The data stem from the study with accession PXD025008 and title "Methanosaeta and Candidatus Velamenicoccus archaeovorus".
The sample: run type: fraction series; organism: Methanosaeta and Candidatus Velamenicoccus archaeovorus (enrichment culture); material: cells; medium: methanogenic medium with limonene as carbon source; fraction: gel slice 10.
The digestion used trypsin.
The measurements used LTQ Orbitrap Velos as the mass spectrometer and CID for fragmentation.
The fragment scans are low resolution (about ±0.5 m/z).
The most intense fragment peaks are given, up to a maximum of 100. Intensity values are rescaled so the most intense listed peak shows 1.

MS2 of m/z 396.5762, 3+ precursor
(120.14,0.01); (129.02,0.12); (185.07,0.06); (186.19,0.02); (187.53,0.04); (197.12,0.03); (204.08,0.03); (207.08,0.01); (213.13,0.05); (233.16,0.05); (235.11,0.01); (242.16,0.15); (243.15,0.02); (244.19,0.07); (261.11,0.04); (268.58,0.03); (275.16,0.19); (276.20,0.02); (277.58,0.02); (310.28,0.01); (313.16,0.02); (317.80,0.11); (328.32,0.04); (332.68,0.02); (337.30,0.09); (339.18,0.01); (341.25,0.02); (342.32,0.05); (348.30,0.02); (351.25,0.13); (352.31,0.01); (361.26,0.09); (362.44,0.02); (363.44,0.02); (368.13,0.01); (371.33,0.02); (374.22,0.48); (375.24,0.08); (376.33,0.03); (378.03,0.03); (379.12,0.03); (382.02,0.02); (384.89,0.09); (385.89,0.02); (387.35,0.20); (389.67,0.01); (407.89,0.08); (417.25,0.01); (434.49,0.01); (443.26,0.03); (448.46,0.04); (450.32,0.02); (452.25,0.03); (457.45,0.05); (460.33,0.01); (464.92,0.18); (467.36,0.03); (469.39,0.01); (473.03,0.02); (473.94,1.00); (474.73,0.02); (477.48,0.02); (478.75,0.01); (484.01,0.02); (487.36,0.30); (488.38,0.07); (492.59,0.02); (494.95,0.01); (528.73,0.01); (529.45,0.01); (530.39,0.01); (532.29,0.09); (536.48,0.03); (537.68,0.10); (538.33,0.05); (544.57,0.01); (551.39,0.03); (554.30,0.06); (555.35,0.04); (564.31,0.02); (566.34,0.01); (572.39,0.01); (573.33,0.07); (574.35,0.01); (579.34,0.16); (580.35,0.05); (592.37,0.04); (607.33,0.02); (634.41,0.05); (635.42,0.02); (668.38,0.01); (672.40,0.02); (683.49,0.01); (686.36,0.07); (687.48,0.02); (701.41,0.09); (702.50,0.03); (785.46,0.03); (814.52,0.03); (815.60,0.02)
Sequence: LKPGASFLVAGK 99%
Molecular formula: C56H94N14O14 | Precursor mass error: -0.5 ppm | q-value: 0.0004
Fragment assignments:
473.94  y10^2
374.22  y4
487.36  y5
275.16  y3
464.92  y10-18^2
242.16  b2
351.25  b7^2
129.02  y1-18 or y3-18^2
317.80  y6^2
537.68  y11^2
361.26  y7^2
701.41  b7
407.89  b8^2
375.24  y4 13C
488.38  y5 13C
554.30  b6
634.41  y6
814.52  b8
204.08  y2
467.36  b5
702.50  b7 13C
635.42  y6 13C
815.60  b8 13C